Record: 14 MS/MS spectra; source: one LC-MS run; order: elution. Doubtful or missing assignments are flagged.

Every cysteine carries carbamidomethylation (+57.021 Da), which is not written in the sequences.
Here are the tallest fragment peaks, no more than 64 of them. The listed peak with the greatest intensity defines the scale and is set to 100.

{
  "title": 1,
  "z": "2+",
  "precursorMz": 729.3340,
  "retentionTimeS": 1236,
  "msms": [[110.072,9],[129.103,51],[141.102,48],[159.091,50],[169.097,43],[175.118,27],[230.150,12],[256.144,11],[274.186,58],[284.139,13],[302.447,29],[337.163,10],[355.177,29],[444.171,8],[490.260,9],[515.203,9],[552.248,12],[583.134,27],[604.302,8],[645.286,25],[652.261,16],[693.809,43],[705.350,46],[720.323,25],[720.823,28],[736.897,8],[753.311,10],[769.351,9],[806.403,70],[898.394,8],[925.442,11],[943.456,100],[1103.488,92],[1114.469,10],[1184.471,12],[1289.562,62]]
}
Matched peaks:
| m/z | ion |
|---|---|
| 110.072 | imm. H |
| 141.102 | a2 |
| 159.091 | imm. W |
| 169.097 | b2 |
| 175.118 | y1 |
| 256.144 | PW-CO internal |
| 274.186 | y2 |
| 284.139 | PW internal |
| 337.163 | b3-H2O |
| 355.177 | b3 |
| 444.171 | PWC internal |
| 490.260 | y4 |
| 515.203 | b4 |
| 552.248 | y9^2 |
| 604.302 | y5 |
| 645.286 | y10^2 |
| 652.261 | b5 |
| 693.809 | y11^2 |
| 705.350 | y6 |
| 720.323 | precursor-H2O^2 |
| 720.823 | precursor-NH3^2 |
| 753.311 | b6 |
| 806.403 | y7 |
| 925.442 | y8-H2O |
| 943.456 | y8 |
| 1103.488 | y9 |
| 1184.471 | b10 |
| 1289.562 | y10 |
Putative peptide: APWCHTTNSQ[+0.9840]VR (prob. 98%)
PTMs: deamidation on Q10
Elemental formula: C61H92N20O20S
Matched intensity: 85%
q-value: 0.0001

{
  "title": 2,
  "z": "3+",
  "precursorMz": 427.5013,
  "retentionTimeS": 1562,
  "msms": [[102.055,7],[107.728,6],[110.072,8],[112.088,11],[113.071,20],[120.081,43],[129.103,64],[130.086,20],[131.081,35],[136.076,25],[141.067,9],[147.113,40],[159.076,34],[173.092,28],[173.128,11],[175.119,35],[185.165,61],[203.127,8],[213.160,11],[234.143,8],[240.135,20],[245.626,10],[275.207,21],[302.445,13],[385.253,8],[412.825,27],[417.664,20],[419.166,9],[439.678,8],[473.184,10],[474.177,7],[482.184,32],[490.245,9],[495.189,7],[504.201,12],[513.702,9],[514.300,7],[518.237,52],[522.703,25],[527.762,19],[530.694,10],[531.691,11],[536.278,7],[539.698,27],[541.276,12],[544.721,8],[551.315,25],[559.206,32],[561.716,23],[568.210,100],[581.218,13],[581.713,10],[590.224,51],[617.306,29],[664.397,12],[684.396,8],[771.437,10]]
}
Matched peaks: nothing assigned
Putative peptide: no peptide assigned

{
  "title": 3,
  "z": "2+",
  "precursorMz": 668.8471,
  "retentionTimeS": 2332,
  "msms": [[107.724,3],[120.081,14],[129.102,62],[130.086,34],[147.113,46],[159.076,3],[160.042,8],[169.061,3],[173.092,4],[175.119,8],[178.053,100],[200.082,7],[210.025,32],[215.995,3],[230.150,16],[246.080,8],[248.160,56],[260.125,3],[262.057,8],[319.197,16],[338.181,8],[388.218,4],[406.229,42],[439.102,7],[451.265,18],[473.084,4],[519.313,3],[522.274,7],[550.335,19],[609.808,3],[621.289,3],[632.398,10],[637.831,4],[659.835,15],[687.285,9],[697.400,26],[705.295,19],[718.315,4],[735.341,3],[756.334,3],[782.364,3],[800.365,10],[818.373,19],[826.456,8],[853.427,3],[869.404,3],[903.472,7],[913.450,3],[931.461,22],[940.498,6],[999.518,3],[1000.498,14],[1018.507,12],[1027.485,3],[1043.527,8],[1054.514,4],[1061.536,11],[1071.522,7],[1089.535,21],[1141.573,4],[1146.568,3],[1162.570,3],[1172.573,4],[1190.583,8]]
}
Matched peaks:
| m/z | ion |
|---|---|
| 129.102 | y1-H2O |
| 130.086 | y1-NH3 |
| 147.113 | y1 |
| 159.076 | SA internal |
| 173.092 | AT internal |
| 230.150 | y2-H2O |
| 248.160 | y2 |
| 260.125 | SAT internal |
| 319.197 | y3 |
| 388.218 | y4-H2O |
| 406.229 | y4 |
| 519.313 | y5 |
| 609.808 | y10-NH3^2 |
| 632.398 | y6 |
| 659.835 | precursor-H2O^2 |
| 687.285 | b5-H2O |
| 705.295 | b5 |
| 800.365 | b6-H2O |
| 818.373 | b6 |
| 903.472 | a7 |
| 913.450 | b7-H2O |
| 931.461 | b7 |
| 1061.536 | a9 |
| 1071.522 | b9-H2O |
| 1089.535 | b9 |
| 1172.573 | b10-H2O |
| 1190.583 | b10 |
Putative peptide: TW[+31.9898]RNDLISATK (prob. 85%)
PTMs: dioxidation on W2
Elemental formula: C57H93N17O20
Matched intensity: 55%
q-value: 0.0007

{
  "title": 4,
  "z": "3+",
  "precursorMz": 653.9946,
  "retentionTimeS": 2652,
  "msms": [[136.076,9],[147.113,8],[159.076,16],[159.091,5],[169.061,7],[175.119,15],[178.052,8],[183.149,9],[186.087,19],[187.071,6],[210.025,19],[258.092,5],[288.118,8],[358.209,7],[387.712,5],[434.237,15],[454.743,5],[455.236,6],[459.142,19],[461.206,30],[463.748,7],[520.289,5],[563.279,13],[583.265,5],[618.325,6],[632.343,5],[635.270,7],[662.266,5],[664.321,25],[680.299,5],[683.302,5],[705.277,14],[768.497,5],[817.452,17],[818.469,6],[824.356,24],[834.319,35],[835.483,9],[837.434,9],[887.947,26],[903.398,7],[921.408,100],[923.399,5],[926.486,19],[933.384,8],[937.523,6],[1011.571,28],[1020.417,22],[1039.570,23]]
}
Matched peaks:
| m/z | ion |
|---|---|
| 159.076 | GT internal |
| 169.061 | b2-NH3 |
| 175.119 | y1 |
| 186.087 | b2 |
| 187.071 | EG internal |
| 258.092 | PC internal |
| 288.118 | TEG internal |
| 434.237 | y4 |
| 454.743 | b8-H2O^2 |
| 455.236 | b8-NH3^2 |
| 461.206 | y8^2 |
| 463.748 | b8^2 |
| 520.289 | b9^2 |
| 563.279 | y5 |
| 664.321 | y6 |
| 824.356 | y7 |
| 837.434 | y14^2 |
| 887.947 | y15^2 |
| 903.398 | y8-H2O |
| 921.408 | y8 |
| 926.486 | b8 |
| 1011.571 | a9 |
| 1039.570 | b9 |
Putative peptide: GQTIRPICLPCTEGTTR (prob. 99%)
PTMs: only the fixed ones
Elemental formula: C80H138N26O27S2
Matched intensity: 62%
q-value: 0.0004

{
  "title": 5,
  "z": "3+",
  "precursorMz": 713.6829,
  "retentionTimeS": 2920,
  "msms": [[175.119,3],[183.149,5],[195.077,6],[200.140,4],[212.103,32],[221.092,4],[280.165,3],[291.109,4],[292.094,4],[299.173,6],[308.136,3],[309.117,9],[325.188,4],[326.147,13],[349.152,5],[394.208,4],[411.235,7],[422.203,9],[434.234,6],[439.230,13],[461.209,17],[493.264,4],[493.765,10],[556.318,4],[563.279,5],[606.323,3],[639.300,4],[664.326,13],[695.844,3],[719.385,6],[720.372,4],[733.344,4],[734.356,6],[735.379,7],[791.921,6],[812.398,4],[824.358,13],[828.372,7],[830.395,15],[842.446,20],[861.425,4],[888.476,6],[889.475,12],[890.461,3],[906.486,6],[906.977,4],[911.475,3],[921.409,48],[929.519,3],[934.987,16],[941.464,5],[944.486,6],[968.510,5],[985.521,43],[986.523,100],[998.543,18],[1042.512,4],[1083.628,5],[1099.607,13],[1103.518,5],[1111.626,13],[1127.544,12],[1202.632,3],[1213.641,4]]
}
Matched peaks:
| m/z | ion |
|---|---|
| 175.119 | y1 |
| 221.092 | b2 |
| 349.152 | b3 |
| 434.234 | y4 |
| 461.209 | y8^2 |
| 563.279 | b5 |
| 664.326 | y6 |
| 719.385 | b6 |
| 824.358 | y7 |
| 921.409 | y8 |
Putative peptide: YGQTIRP[+15.9949]ICLPCTEGTTR (prob. 55%)

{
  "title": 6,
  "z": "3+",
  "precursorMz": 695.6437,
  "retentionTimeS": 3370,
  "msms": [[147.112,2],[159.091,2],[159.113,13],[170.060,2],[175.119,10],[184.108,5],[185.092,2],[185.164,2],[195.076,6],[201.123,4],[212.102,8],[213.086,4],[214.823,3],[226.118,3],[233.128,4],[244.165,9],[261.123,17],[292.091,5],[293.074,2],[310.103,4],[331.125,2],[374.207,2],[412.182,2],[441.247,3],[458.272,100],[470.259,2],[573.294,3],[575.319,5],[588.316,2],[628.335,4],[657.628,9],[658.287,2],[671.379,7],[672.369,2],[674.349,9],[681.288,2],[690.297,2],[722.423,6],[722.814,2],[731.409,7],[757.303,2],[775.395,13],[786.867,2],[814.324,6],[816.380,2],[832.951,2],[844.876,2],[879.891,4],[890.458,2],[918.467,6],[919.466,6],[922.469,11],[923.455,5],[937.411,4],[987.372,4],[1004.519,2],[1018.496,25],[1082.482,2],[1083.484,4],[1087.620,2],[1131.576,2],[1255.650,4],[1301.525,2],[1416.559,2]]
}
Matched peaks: nothing assigned
Putative peptide: no confident match

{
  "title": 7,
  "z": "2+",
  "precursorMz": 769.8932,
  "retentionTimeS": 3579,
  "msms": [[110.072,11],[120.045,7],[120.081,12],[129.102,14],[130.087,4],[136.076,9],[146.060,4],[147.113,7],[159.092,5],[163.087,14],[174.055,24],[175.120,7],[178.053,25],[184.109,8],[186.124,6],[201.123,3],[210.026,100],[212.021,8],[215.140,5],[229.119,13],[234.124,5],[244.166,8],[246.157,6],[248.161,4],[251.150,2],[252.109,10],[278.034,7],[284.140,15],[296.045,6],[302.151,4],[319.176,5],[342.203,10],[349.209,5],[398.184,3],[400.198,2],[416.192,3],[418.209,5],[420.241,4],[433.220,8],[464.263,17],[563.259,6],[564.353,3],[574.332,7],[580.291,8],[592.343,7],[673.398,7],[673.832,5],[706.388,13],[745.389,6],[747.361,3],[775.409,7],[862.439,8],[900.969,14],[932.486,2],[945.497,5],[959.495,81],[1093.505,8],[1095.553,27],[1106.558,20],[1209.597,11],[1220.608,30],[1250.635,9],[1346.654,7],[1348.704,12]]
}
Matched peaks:
| m/z | ion |
|---|---|
| 120.081 | imm. F |
| 159.092 | imm. W |
| 163.087 | a1 |
| 175.120 | y1 |
| 302.151 | b2-NH3 |
| 319.176 | b2 |
| 416.192 | b3-NH3 |
| 433.220 | b3 |
| 464.263 | y4 |
| 563.259 | b4-NH3 |
| 580.291 | b4 |
| 673.832 | b12-H2O^2 |
| 775.409 | y7 |
| 862.439 | y8 |
| 959.495 | y9 |
| 1106.558 | y10 |
| 1220.608 | y11 |
| 1346.654 | b12-H2O |
| 1348.704 | y12 |
Putative peptide: W[+3.9949]KNFPSPVDAAFR (prob. 90%)
PTMs: oxidation to kynurenine on W1
Elemental formula: C72H103N19O19
Matched intensity: 36%
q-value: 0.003

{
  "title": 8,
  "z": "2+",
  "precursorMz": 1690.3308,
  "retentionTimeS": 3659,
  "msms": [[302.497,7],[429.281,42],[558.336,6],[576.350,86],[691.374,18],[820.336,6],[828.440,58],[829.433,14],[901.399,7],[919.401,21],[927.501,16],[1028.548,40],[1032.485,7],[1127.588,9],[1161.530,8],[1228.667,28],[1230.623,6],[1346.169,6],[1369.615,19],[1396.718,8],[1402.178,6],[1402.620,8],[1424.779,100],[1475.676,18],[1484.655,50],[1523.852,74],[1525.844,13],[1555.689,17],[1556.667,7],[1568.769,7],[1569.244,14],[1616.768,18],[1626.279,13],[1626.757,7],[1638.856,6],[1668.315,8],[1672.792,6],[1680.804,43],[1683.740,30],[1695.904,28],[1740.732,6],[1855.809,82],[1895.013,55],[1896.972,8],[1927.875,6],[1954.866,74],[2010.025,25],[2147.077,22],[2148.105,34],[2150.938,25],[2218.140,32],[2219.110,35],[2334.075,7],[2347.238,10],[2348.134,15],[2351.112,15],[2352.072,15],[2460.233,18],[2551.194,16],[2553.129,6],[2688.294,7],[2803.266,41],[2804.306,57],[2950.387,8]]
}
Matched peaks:
| m/z | ion |
|---|---|
| 429.281 | y4 |
| 576.350 | y5 |
| 691.374 | y6 |
| 820.336 | b7 |
| 828.440 | y7 |
| 901.399 | b8-H2O |
| 919.401 | b8 |
| 927.501 | y8 |
| 1028.548 | y9 |
| 1032.485 | b9 |
| 1161.530 | b10 |
| 1228.667 | y11 |
| 1230.623 | y23^2 |
| 1369.615 | b12 |
| 1402.178 | b26^2 |
| 1424.779 | y13 |
| 1475.676 | b27^2 |
| 1484.655 | b13 |
| 1523.852 | y14 |
| 1555.689 | b14 |
| 1568.769 | y29^2 |
| 1616.768 | b30^2 |
| 1638.856 | y15 |
| 1680.804 | precursor-H2O^2 |
| 1683.740 | b15 |
| 1695.904 | y16 |
| 1855.809 | b17 |
| 1895.013 | y18 |
| 1954.866 | b18 |
| 2010.025 | y19 |
| 2147.077 | y20 |
| 2218.140 | y21 |
| 2334.075 | b22-NH3 |
| 2351.112 | b22 |
| 2460.233 | y23 |
| 2551.194 | b24 |
| 2688.294 | b25 |
| 2803.266 | b26 |
| 2950.387 | b27 |
Putative peptide: LESEETMVLEAHDAQGDVPVTVTVHDFPGKK with an M+1 precursor (prob. 99%)
PTMs: none
Elemental formula: C147H232N38O51S
Matched intensity: 77%
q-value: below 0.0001

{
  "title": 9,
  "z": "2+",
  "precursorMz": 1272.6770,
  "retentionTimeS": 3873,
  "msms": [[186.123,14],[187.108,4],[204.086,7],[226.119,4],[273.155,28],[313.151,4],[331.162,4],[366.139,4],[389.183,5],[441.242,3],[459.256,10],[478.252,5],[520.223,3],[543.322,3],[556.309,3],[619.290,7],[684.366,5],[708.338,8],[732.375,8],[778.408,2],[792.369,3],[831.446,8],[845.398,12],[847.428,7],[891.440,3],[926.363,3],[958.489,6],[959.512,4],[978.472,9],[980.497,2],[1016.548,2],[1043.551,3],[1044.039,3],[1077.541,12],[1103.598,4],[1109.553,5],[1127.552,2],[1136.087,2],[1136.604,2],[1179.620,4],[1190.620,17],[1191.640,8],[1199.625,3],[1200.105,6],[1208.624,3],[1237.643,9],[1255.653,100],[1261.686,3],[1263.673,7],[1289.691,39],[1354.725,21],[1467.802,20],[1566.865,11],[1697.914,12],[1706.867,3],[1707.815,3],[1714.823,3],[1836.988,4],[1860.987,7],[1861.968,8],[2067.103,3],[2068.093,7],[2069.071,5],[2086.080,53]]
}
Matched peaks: nothing assigned
Putative peptide: unknown

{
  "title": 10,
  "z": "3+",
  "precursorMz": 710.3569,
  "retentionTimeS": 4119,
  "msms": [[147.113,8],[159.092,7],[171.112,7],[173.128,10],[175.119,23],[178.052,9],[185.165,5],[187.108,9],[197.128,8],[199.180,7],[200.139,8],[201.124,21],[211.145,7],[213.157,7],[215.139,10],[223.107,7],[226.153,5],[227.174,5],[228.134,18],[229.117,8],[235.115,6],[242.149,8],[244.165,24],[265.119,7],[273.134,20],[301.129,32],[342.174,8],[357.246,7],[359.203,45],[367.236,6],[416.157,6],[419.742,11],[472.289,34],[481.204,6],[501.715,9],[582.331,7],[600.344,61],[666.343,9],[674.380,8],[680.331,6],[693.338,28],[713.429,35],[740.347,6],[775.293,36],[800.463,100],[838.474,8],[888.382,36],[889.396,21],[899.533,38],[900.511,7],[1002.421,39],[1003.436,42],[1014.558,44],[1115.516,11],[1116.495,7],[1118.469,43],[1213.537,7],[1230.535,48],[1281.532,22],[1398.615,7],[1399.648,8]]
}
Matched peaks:
| m/z | ion |
|---|---|
| 173.128 | SL-CO internal |
| 175.119 | y1 |
| 187.108 | VS internal |
| 201.124 | SL internal |
| 211.145 | LP internal |
| 228.134 | y4-NH3^2 |
| 229.117 | LD internal |
| 242.149 | LQ internal |
| 342.174 | y3-NH3 |
| 359.203 | y3 |
| 472.289 | y4 |
| 501.715 | b9^2 |
| 582.331 | y5-H2O |
| 600.344 | y5 |
| 713.429 | y6 |
| 775.293 | b7 |
| 800.463 | y7 |
| 888.382 | b8 |
| 899.533 | y8 |
| 1002.421 | b9 |
| 1014.558 | y9 |
| 1115.516 | b10 |
| 1230.535 | b11 |
| 1398.615 | b13-H2O |
Putative peptide: D[-18.0106]APDHQELNLDVSLQLPSR (prob. 35%); DAPD[-18.0106]HQELNLDVSLQLPSR (prob. 35%); DAPDHQE[-18.0106]LNLDVSLQLPSR (prob. 20%)

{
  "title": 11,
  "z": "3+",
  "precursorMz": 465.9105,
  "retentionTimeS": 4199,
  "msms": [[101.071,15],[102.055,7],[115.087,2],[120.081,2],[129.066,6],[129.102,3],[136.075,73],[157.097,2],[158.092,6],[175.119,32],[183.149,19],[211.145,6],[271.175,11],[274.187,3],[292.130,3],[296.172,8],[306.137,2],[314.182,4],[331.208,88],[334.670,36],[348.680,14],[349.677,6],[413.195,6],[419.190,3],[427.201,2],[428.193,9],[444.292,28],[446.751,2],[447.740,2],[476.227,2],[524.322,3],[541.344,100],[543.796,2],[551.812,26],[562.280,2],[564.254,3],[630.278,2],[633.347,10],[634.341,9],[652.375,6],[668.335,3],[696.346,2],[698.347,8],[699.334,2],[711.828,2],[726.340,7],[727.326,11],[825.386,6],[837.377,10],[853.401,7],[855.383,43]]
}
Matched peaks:
| m/z | ion |
|---|---|
| 101.071 | a2 |
| 129.066 | b2 |
| 129.102 | GV-CO internal |
| 136.075 | imm. Y |
| 157.097 | GV internal |
| 158.092 | y1-NH3 |
| 175.119 | y1 |
| 183.149 | PL-CO internal |
| 211.145 | PL internal |
| 271.175 | y5^2 |
| 274.187 | y2 |
| 292.130 | b3 |
| 314.182 | y3-NH3 |
| 331.208 | y3 |
| 444.292 | y4 |
| 447.740 | y8^2 |
| 524.322 | y5-NH3 |
| 541.344 | y5 |
| 543.796 | y10-H2O^2 |
| 634.341 | y11^2 |
| 837.377 | b8-H2O |
| 855.383 | b8 |
Putative peptide: GAYPLSIEPIGVR with an aluminium ion in place of three protons (+23.958 Da); the site is not settled (prob. 90%)

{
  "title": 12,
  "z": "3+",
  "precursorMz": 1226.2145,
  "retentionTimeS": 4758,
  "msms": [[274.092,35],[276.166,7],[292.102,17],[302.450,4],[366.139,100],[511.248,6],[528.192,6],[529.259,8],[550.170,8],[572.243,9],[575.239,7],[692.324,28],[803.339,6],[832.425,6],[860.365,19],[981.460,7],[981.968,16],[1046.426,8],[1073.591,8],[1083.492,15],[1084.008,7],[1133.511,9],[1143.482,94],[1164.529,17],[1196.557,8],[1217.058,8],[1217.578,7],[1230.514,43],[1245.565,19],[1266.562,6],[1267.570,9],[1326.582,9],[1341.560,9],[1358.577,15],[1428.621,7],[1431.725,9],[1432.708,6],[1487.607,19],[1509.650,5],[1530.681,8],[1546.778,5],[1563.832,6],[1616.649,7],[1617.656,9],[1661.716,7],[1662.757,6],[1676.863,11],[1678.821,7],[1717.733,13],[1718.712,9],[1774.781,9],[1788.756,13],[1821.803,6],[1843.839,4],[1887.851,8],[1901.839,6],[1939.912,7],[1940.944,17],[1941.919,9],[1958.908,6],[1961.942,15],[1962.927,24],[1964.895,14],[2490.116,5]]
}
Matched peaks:
| m/z | ion |
|---|---|
| 276.166 | y2 |
| 511.248 | b5-H2O |
| 529.259 | b5 |
| 572.243 | y11-H2O^2 |
| 692.324 | b6 |
| 803.339 | y7-H2O |
| 860.365 | y8-H2O |
| 1046.426 | y10-H2O |
| 1143.482 | y11-H2O |
| 1230.514 | y12-H2O |
| 1266.562 | b11 |
| 1267.570 | b11 13C |
| 1326.582 | b24-H2O^2 |
| 1341.560 | y13-H2O |
| 1428.621 | b26^2 |
| 1530.681 | b13 |
| 1617.656 | y15 |
| 1661.716 | b14 |
| 1718.712 | y16 |
| 1774.781 | b15 |
| 1887.851 | b16 |
| 1940.944 | b17-H2O |
| 1941.919 | b17-NH3 |
| 1958.908 | b17 |
Putative peptide: ADDKVYPGEQYTYMLLATEEQ[-17.0265]SPGEGDGNCVTR (prob. 30%); ADDKVYPGEQYTYMLLATEEQSPGEGDGN[-17.0265]CVTR (prob. 5%)

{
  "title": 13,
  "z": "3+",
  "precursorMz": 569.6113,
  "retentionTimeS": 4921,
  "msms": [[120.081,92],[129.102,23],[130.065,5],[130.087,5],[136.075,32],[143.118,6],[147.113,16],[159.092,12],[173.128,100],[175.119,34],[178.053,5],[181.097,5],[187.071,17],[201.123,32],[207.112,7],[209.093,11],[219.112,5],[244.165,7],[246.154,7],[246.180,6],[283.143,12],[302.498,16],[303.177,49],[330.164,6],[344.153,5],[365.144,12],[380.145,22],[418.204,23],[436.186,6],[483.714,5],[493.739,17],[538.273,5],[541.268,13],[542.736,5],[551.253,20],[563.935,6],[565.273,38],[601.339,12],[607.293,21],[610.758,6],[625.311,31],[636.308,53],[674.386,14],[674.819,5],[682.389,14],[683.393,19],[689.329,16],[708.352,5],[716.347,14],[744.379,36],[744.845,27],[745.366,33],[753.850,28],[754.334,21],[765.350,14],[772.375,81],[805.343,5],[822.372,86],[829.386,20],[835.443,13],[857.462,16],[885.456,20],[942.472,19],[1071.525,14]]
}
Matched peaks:
| m/z | ion |
|---|---|
| 120.081 | imm. F |
| 136.075 | imm. Y |
| 173.128 | a2 |
| 175.119 | y1 |
| 201.123 | b2 |
| 246.154 | y2 |
| 330.164 | b3 |
| 542.736 | y9-NH3^2 |
| 551.253 | y9^2 |
| 563.935 | precursor-NH3^3 |
| 601.339 | y5 |
| 689.329 | y11^2 |
| 744.845 | y12-H2O^2 |
| 753.850 | y12^2 |
| 835.443 | y7 |
Putative peptide: SLEYLDLSFNQIAR with a potassium ion in place of a proton (+37.956 Da); the site is not settled (prob. 90%)

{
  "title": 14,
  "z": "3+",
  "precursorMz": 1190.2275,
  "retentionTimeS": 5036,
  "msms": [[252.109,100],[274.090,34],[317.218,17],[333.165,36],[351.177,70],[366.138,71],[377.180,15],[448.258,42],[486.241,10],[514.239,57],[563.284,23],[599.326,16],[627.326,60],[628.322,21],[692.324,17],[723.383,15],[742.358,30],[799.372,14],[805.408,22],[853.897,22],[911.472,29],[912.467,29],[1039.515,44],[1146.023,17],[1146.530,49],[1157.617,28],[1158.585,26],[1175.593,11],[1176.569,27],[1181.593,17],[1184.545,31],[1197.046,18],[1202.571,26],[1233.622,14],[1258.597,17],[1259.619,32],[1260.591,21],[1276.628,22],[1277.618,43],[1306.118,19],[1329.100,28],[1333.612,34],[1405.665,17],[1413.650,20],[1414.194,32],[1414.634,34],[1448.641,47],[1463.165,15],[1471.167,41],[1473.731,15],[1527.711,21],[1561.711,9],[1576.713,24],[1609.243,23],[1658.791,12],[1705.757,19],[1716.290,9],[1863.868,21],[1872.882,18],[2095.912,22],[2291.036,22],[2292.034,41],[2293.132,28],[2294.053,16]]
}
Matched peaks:
| m/z | ion |
|---|---|
| 252.109 | b2 |
| 317.218 | y3 |
| 333.165 | b3-H2O |
| 351.177 | b3 |
| 377.180 | NVY internal |
| 448.258 | y4 |
| 514.239 | b4 |
| 563.284 | y5 |
| 599.326 | a5 |
| 627.326 | b5 |
| 692.324 | y6 |
| 742.358 | b6 |
| 799.372 | b7 |
| 805.408 | y7 |
| 912.467 | b8 |
| 1039.515 | y9 |
| 1146.530 | y20^2 |
| 1176.569 | b10 |
| 1184.545 | precursor-NH3^3 |
| 1197.046 | y21^2 |
| 1202.571 | y10 |
| 1259.619 | b11-H2O |
| 1260.591 | b11-NH3 |
| 1277.618 | b11 |
| 1329.100 | y23^2 |
| 1333.612 | y11 |
| 1448.641 | y12 |
| 1463.165 | y26-NH3^2 |
| 1473.731 | b13 |
| 1576.713 | y13 |
| 1705.757 | y14 |
| 1716.290 | y30^2 |
| 1863.868 | b17 |
| 2095.912 | y18 |
| 2292.034 | y20 |
Putative peptide: HNVYIN[+0.9840]GITYTPVSSTN[+0.9840]EKDMYSFLEDMGLK (prob. 95%)
PTMs: deamidation on N6 and deamidation on N17
Elemental formula: C158H238N36O54S2
Matched intensity: 63%

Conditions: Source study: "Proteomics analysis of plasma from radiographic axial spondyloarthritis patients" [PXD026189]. This one is from Homo sapiens. Sample details: material: depleted plasma; treatment: adalimumab; clinical group: axial spondyloarthritis, non-responder. Peptides were generated by digestion with trypsin. The measurements were made on Q Exactive HF.